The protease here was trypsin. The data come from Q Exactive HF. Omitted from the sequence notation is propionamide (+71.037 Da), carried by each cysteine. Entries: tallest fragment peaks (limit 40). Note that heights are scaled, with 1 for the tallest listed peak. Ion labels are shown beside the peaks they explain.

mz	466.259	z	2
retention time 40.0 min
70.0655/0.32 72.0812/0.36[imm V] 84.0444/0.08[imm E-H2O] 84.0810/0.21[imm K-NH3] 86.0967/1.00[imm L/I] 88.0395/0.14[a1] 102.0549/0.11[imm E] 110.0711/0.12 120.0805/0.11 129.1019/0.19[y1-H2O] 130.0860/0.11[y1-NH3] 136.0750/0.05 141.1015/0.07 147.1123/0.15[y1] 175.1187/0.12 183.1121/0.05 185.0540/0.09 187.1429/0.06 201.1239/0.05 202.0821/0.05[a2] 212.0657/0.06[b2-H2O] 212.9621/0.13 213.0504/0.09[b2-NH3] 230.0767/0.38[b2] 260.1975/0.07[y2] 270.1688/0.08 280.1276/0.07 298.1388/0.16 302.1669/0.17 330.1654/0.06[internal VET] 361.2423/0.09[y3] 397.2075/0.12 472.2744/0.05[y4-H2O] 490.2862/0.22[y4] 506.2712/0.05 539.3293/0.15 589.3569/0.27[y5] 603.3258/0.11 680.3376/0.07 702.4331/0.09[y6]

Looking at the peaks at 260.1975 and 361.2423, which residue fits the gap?
The residue mass of threonine (T) is 101.0477, which matches the gap of 101.0448.

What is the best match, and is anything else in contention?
{"DNIVETIK": 0.99}